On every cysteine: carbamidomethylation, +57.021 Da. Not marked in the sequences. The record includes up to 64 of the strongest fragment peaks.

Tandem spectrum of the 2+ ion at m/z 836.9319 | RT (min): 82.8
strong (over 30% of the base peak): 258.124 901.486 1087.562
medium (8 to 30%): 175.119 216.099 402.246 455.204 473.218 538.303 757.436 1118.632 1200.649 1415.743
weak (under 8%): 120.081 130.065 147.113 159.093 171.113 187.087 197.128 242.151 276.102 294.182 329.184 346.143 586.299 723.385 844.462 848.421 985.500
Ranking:
1. AWSQIWGSGQGIGAVR 0.99
Modified residues: none
Chemical formula: C75H113N23O21
Precursor error: +0.7 ppm
Share of listed intensity explained: 76%
Bonds covered: 8 of 15
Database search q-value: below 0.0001
Protein: 2-nitropropane dioxygenase, NPD (Pden_2823, A1B5W3)
Taxon: Paracoccus denitrificans
Peak annotations: 1087.562 (y11), 901.486 (y10), 258.124 (b2), 1200.649 (y12), 175.119 (y1), 757.436 (y8), 216.099 (internal-SQ), 473.218 (b4), 455.204 (b4-18), 402.246 (y4), 1415.743 (y14), 586.299 (b5), 329.184 (internal-SQI), 242.151 (internal-QI), 844.462 (y9), 159.093 (W immonium), 171.113 (internal-GI)

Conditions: Sample species: Paracoccus denitrificans PD1222. Sample conditions: strain: PD1222; material: cells; time: mid-exponential phase; extract: SDS lysate, tryptic peptides (SP3). Enzyme: trypsin. The experiment used Q Exactive as its mass spectrometer.